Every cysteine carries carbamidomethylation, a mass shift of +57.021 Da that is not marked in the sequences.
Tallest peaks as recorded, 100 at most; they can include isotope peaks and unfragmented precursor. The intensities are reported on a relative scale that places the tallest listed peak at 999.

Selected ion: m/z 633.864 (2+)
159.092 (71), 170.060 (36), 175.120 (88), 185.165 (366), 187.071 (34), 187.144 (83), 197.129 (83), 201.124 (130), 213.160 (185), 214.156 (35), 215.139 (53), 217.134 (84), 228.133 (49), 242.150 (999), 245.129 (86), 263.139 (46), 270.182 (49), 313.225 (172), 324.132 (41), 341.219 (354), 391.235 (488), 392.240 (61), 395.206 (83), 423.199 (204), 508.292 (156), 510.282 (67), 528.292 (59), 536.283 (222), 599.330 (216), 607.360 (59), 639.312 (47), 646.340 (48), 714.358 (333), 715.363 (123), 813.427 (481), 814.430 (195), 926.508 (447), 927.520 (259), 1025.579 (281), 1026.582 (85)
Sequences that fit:
* GAIVLVDAHPFK [secure]
Modified residues: none
Calculated monoisotopic mass: 1265.7132 Da
Matched intensity: 78%
From protein: 40S ribosomal protein S8 (RS8, B8CB96)
Measured neutral mass: 1265.713 Da
Residues whose order the peaks leave open: G1-I3, P10-K12
Peaks accounted for: 391.235 y(3); 528.292 y(4); 599.330 y(5); 714.358 y(6); 813.427 y(7); 926.508 y(8); 1025.579 y(9); 242.150 b(3); 341.219 b(4); 510.282 y(4)-18; 214.156 a(3); 313.225 a(4); 185.165 internal-IV-28; 187.071 internal-DA; 213.160 internal-IV; 217.134 internal-PF-28; 245.129 internal-PF; 324.132 internal-DAH; 423.199 internal-VDAH; 392.240 y(3) 13C; 715.363 y(6) 13C; 814.430 y(7) 13C; 1026.582 y(9) 13C

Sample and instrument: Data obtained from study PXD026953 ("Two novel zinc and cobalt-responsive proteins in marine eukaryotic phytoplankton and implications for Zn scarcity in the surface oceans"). The sample: organism: Thalassiosira pseudonana; strain: CCMP1335; material: whole cells; treatment: cobalt added (no zinc); time: log phase; medium: EDTA-buffered trace metal seawater medium. Peptides were generated by digestion with trypsin. The experiment used Q Exactive as its mass spectrometer.